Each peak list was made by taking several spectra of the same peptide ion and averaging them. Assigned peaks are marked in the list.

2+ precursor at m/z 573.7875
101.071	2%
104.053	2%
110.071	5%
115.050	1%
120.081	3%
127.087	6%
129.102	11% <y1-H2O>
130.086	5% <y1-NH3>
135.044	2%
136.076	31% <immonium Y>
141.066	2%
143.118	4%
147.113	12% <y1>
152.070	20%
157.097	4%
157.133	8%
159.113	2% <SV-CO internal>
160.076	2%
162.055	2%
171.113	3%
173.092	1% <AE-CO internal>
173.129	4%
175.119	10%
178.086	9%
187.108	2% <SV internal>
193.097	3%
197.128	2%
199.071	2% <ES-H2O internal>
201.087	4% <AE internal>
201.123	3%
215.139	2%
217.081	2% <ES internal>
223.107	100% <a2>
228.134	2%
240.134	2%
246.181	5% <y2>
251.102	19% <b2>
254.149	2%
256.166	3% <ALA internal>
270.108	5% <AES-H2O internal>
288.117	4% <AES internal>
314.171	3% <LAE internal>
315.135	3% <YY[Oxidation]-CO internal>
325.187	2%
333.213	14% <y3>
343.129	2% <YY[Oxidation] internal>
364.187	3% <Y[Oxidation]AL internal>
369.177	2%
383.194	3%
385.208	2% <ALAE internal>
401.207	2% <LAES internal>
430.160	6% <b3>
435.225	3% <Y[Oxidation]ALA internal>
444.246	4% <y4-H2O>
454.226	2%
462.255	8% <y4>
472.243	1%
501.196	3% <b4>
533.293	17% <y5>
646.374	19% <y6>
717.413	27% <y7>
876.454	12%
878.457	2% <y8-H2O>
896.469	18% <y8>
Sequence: SYY[Oxidation]ALAESVK (very high)
Mods: oxidation on Y3 | Chemical formula: C52H79N11O18 | Calculated mass: 1145.5605 Da | Matched intensity: 73% | Cleavages seen: 8 of 9 | Protein match: Tryptophanase (tnaA, P0A853)

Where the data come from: The sample was taken from Escherichia coli. The fragments were produced by HCD.